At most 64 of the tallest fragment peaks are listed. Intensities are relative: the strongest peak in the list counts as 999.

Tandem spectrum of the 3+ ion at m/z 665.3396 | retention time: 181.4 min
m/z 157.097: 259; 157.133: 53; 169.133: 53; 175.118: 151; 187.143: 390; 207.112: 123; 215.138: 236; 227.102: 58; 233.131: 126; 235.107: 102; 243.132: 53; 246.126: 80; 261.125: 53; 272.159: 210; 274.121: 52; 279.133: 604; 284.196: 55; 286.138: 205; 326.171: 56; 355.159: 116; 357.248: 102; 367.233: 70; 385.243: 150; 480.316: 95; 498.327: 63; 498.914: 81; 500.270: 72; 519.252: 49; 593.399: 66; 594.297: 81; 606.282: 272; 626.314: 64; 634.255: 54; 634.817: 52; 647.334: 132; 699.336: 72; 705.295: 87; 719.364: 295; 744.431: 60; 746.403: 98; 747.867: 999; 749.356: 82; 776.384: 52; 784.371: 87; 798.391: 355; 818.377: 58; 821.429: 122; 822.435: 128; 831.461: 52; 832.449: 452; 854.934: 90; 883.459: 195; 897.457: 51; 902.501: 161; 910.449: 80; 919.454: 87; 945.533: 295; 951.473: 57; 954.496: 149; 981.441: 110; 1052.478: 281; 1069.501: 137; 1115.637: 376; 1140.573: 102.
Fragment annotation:
- 747.867: y12++
- 798.391: y13++
- 157.097: b2+
- 286.138: b3+
- 883.459: y7+
- 175.118: y1+
- 954.496: y8+
- 647.334: y5+
- 355.159: internal PEQ
- 1140.573: y9+
- 746.403: y6+
- 854.934: y14++
- 919.454: y15++
- 910.449: b16++
- 500.270: b5+
- 699.336: y11++
- 634.817: y10++
Top hit: GVELTPEQWAHVTELER
Match probability: 0.99
Mods: none; Molecular formula: C88H136N24O29; Explained intensity: 33%; Neutral mass: 1992.997 Da; Residues whose order the peaks leave open: G1-V2, T13-E16

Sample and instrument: Experimental condition: organism: Synechococcus; treatment: cyanophage infection. Proteolysis was carried out with trypsin. Instrument = Q Exactive; fragmentation = HCD.